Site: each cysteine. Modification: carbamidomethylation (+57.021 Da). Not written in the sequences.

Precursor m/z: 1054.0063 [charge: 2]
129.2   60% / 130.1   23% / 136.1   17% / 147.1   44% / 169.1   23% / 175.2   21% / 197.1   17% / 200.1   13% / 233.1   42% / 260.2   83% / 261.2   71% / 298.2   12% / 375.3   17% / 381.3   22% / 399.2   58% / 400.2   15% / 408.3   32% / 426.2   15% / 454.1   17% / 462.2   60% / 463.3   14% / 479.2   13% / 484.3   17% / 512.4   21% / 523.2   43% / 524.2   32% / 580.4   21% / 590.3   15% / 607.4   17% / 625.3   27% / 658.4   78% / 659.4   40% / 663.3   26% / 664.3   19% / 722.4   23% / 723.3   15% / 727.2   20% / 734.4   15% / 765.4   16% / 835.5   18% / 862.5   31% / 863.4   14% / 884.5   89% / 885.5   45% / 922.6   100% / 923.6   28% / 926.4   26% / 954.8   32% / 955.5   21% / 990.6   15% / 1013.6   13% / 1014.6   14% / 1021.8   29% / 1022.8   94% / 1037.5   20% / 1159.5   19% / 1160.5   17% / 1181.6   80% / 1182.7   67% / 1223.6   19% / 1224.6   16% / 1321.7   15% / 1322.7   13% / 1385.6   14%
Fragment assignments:
ion	m/z
y1 +K	147.1
y2 +I	260.2
y3 +D	375.3
y4 +S	462.2
y6 +PV	658.4
y8 +PE	884.5
y9 +E	1013.6
y11 +PA	1181.6
y13 +GM(+15.99)	1385.6
y17²⁺	954.8
b2 +KA	200.1
b5 +PYF	607.4
b6 +D	722.4
b8 +GM(+15.99)	926.4
b9²⁺ +P	512.4
b11 +AE	1223.6
y1-H2O	129.2
b5-NH3	590.3
imm(Y)	136.1
y4 isotope	463.3
y6 isotope	659.4
y8 isotope	885.5
y11 isotope	1182.7
b11 isotope	1224.6
Suggested sequence: KAPYFDGM(+15.99)PAEPEPVSDIK
P(correct): 99%
Chemical formula: C95H143N21O31S
Monoisotopic mass: 2105.9980 Da
Bond coverage: 12 of 18
Organism: Mycolicibacterium smegmatis
Measured neutral mass: 2105.998 Da
Stretches of unproven order: K1-A2, P3-F5, G7-M8, P12-E13, P14-V15

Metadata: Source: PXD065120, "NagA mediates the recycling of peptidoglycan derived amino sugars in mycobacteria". The sample was taken from Mycolicibacterium smegmatis. Conditions of this sample: material: whole cells; medium: Middlebrook 7H9; time: mid-exponential phase (OD600 0.8); genotype: nagA deletion mutant. The peptides come from proteins digested with trypsin. These spectra were measured on Orbitrap Fusion. Fragment masses are of low resolution, good to about 0.5 m/z.